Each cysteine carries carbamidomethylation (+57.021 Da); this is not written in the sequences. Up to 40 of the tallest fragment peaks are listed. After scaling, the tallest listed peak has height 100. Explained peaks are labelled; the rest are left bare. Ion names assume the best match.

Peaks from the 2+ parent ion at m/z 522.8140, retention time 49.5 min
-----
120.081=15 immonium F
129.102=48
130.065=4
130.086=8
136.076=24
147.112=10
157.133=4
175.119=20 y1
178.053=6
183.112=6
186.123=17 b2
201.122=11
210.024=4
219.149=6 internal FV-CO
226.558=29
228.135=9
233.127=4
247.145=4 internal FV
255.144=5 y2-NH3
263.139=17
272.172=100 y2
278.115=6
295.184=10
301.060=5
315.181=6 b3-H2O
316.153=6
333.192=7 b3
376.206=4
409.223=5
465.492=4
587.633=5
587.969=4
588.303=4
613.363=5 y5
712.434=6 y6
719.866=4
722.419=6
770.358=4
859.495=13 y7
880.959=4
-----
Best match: GKFVLIDPR
How sure: almost certain, 99%
Elemental formula: C49H81N13O12
Error: +0.7 ppm
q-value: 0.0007
Protein's organism: Fervidobacterium changbaicum

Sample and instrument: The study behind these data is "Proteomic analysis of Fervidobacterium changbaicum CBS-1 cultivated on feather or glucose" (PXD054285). The sample comes from Fervidobacterium changbaicum. Sample conditions: strain: CBS-1; genome: CP026721. Enzyme: trypsin. Acquired on Orbitrap Exploris 480.